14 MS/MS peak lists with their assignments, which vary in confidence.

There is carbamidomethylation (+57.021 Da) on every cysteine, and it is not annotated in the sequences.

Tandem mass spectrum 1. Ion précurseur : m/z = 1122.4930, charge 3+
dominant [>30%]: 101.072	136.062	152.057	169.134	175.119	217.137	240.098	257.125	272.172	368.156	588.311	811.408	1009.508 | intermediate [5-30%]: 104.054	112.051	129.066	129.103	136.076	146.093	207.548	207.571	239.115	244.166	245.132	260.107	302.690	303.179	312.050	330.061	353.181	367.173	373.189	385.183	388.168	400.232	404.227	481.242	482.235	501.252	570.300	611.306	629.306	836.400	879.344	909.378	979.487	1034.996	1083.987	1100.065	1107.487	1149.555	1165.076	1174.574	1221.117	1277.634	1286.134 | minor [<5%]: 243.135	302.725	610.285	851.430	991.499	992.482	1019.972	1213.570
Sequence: unknown

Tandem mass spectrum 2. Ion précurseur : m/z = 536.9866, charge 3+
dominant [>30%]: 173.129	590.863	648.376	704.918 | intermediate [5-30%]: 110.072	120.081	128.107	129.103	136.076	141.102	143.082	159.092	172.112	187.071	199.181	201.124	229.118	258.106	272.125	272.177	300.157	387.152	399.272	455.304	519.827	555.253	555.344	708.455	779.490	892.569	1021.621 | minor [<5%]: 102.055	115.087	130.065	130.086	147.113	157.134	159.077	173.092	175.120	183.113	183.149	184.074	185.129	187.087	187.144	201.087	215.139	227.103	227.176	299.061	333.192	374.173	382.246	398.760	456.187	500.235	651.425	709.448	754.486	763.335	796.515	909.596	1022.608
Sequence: unidentified

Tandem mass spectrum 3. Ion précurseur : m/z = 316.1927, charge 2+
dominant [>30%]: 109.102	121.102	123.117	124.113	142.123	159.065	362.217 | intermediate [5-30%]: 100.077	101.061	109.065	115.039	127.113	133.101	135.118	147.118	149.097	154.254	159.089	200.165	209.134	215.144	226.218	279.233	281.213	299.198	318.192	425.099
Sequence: VTGVAGK - 45%
Matched peaks: none

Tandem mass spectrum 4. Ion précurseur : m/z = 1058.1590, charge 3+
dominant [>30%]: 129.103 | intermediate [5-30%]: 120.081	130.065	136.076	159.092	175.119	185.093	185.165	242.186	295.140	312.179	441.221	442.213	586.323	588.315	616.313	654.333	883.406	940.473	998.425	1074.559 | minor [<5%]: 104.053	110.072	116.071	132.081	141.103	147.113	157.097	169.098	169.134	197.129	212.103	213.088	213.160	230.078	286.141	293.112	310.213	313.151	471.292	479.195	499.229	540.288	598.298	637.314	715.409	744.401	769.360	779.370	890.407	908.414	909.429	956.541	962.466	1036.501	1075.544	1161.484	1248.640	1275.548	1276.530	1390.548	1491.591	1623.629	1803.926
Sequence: unknown

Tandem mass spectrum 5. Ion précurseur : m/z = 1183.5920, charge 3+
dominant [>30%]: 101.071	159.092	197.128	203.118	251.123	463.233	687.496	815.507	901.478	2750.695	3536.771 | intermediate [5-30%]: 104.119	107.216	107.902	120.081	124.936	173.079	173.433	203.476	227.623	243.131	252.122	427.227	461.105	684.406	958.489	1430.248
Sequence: unassigned

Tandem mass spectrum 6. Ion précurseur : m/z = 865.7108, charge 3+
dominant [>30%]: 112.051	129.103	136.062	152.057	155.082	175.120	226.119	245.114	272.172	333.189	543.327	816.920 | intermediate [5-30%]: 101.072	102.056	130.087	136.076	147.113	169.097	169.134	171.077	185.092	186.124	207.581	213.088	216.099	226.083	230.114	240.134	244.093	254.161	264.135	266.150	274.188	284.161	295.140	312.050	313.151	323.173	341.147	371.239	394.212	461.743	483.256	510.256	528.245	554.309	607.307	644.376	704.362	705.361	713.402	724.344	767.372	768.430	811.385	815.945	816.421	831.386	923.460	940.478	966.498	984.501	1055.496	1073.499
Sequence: unidentified

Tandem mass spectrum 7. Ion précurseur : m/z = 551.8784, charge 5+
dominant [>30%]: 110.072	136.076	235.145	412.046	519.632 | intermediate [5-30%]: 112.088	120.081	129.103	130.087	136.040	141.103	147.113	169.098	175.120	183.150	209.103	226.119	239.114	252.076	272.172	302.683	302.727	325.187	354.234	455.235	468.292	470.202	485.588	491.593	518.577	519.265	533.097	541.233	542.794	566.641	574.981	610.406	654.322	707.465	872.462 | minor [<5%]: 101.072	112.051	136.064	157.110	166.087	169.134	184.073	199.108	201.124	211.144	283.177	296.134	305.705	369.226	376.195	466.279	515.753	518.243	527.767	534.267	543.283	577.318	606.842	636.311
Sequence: no peptide assigned

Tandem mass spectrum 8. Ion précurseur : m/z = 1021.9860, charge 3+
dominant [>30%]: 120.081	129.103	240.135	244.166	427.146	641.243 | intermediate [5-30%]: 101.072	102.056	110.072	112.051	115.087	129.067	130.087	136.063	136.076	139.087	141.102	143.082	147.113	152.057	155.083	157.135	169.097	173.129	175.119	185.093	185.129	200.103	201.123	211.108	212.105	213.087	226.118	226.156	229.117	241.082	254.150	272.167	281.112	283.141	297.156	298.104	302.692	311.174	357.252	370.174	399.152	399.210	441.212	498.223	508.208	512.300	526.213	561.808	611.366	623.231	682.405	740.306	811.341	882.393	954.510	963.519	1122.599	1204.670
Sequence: unknown

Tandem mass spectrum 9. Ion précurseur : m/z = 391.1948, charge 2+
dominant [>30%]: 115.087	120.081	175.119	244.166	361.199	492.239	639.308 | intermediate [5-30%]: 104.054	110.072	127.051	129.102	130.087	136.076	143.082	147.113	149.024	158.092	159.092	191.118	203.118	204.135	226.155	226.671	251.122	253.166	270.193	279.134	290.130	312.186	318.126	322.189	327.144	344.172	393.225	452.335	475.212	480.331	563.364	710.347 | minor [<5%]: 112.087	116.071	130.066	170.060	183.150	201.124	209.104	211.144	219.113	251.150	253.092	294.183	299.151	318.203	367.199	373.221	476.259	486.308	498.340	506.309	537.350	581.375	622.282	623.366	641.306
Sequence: AANNYTK - 40%
Matched peaks: 115.087 -> a2 | 639.308 -> y5 | 129.102 -> y1-H2O | 147.113 -> y1 | 710.347 -> y6 | 143.082 -> b2 | 136.076 -> immonium Y | 130.087 -> y1-NH3 | 622.282 -> y5-NH3

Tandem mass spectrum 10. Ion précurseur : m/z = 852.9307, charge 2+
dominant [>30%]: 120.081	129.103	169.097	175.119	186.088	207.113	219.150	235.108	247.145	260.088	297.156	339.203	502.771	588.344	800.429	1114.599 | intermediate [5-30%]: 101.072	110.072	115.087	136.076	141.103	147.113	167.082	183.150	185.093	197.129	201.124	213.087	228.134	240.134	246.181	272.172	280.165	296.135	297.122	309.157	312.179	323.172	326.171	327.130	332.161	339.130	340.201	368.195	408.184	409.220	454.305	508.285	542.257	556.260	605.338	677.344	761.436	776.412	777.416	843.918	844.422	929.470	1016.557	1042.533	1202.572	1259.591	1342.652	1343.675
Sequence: ITELEDQDRPVFSR - 80%
Matched peaks: 120.081 -> immonium F | 502.771 -> y8++ | 175.119 -> y1 | 508.285 -> y4 | 409.220 -> y3 | 605.338 -> y5 | 1343.675 -> y11-H2O | 542.257 -> b9-NH3++ | 844.422 -> p-NH3++ | 101.072 -> immonium Q | 197.129 -> b2-H2O | 761.436 -> y6 | 843.918 -> p-H2O++ | 326.171 -> b3-H2O

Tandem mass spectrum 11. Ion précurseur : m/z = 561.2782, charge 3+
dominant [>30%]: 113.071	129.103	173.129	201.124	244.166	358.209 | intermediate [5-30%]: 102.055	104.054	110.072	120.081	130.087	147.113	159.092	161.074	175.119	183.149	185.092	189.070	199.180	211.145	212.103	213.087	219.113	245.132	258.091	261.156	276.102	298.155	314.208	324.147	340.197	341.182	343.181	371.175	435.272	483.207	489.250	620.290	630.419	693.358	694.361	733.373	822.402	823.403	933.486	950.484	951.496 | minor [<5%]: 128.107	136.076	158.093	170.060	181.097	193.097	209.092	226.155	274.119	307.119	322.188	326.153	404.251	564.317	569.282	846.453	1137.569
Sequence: QTSLDGFETCIAALR - 35%; PLSYYQTQTQNPNK - 10%
Matched peaks, assuming the first: 212.103 -> b2-H2O | 120.081 -> immonium F | 175.119 -> y1 | 213.087 -> b2-NH3 | 933.486 -> y8 | 102.055 -> immonium E | 1137.569 -> y10 | 158.093 -> y1-NH3 | 569.282 -> y10++

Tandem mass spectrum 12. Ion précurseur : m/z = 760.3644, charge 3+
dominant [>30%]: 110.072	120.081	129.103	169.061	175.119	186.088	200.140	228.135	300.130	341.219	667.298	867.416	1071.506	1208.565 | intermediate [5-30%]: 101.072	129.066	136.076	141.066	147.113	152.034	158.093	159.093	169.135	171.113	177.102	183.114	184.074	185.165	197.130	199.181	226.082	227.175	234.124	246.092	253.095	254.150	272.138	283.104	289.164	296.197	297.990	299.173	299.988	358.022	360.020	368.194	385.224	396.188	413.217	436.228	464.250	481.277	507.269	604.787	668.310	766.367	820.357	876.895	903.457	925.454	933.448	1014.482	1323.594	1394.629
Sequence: QQMKIKQEGHGQFFSNPM(+15.99)K - 35%
Matched peaks: 1071.506 -> y9 | 120.081 -> immonium F | 110.072 -> immonium H | 1208.565 -> y10 | 129.103 -> y1-H2O | 1014.482 -> y8 | 604.787 -> y10++ | 1394.629 -> y12 | 101.072 -> a1 | 147.113 -> y1

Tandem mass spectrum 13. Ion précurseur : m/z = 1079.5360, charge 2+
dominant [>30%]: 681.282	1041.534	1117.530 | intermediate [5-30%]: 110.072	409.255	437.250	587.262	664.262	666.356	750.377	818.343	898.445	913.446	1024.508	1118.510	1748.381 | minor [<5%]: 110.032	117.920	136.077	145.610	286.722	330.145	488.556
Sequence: none found

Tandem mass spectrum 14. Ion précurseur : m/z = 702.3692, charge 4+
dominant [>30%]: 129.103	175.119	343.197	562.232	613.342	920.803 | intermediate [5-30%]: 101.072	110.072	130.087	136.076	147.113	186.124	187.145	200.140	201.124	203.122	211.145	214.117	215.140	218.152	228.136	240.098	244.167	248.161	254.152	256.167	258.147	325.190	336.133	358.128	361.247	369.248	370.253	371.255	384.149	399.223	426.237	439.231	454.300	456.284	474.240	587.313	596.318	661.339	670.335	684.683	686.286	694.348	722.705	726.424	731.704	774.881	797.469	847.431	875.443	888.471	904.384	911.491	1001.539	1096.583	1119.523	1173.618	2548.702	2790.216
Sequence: not identified

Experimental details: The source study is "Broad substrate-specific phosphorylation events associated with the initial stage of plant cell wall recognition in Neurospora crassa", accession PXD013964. This sample is of Neurospora crassa origin. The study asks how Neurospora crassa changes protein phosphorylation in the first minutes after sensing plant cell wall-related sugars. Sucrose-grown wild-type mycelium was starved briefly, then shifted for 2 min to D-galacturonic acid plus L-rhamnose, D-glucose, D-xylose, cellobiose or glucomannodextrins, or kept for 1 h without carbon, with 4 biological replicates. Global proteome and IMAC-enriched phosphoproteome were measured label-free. Digestion protease: trypsin. The mass spectrometer used for acquisition was Q Exactive.